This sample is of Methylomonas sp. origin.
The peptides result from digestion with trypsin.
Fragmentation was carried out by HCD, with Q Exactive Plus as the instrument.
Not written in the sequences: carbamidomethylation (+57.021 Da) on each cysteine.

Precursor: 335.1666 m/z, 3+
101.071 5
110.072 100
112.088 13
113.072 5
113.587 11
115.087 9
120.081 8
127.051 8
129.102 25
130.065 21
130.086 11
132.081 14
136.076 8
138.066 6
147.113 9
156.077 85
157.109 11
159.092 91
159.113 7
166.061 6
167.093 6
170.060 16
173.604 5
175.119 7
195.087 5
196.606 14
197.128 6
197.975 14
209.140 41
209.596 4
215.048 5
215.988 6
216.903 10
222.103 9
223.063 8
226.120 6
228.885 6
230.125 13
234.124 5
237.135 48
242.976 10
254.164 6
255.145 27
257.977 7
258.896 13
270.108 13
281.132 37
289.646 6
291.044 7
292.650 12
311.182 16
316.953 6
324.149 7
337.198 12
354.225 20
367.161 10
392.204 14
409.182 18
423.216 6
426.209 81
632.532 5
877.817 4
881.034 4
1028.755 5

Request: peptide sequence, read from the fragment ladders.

The precursor m/z of 335.1666 at charge 3+ translates to a neutral mass of 1002.478 Da.

The y series goes from the C-terminus, and its starting value is water plus a proton (19.018):
y1 156.077: +137.059 = H
y2 255.145: +99.068 = V
y3 392.204: +137.059 = H
Going from the last y ion to the whole peptide (MH+): 611.28 = a gap (residues unknown)

b-ion ladder, read starting at the N-terminus, from a single proton (1.007):
b2 254.164: +253.157 = a gap (could be P + R, in either order)
b3 311.182: +57.018 = G
b4 426.209: +115.027 = D

Between the cleavages of b 426.209 and y 392.204, by the precursor mass: 186.08 = W

What the steps support is <253.157>GDWHVH; they leave the rest open.

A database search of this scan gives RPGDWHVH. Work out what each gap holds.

253.157 Da is RP, whose residues add up to 253.154.
The whole peptide comes to 1002.478 Da, against 1002.478 measured.

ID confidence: 0.99
Peak assignments:
- 156.08: y1 +H
- 255.15: y2 +V
- 392.20: y3 +H
- 196.61: y3^2
- 289.65: y4^2 +W
- 254.16: b2 +RP
- 311.18: b3 +G
- 426.21: b4 +D
- 138.07: y1-18
- 237.14: b2-17
- 409.18: b4-17
- 270.11: internal PGD
- 423.22: internal WHV
- 110.07: immonium H
- 112.09: immonium R-17
- 159.09: immonium W